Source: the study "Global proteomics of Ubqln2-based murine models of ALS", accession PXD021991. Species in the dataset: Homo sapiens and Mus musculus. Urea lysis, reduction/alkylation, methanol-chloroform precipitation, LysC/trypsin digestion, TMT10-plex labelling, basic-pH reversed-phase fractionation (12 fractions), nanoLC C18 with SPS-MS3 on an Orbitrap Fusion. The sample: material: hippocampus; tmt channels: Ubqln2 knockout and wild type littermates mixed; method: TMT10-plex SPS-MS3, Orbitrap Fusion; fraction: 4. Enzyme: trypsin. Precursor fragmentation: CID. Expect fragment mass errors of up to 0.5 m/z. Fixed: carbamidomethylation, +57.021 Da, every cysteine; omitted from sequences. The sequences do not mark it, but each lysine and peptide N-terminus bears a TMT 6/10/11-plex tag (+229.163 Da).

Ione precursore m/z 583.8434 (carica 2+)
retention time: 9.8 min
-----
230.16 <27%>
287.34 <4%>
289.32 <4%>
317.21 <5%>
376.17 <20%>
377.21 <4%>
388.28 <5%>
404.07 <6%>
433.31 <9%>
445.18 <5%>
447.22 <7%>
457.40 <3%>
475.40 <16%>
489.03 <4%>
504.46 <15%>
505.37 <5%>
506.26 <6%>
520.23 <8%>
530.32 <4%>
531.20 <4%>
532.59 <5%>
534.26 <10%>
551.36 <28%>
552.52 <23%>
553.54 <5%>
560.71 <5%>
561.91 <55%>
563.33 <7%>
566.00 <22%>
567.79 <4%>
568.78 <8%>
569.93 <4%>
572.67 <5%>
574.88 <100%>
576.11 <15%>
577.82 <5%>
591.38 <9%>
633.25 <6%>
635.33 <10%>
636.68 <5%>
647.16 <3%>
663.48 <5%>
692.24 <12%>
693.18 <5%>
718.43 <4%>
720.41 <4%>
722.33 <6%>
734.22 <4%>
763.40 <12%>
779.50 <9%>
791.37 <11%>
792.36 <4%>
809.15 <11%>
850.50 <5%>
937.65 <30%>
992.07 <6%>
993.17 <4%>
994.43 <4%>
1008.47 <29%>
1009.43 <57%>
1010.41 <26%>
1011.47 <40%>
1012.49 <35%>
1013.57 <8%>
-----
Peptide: SSATSGAK [confident]
Modifications: only the fixed ones
Molecular formula: C43[13C]8H89N11[15N]2O17
Theoretical neutral mass: 1165.6708 Da
Mass error: +1.2 ppm
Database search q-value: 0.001
Source protein: Intraflagellar transport protein 43 homolog (Ift43, Q9DA69)
Location: 14-21
Residues the ladder does not order: none
Peak identities:
504.46: y3
591.38: y4
692.24: y5
763.40: y6
850.50: y7
317.21: b1
404.07: b2
475.40: b3
663.48: b5
720.41: b6
791.37: b7
635.33: a5
376.17: y1 or a2
574.88: prec-H2O^2
505.37: y3 isotope
693.18: y5 isotope
792.36: b7 isotope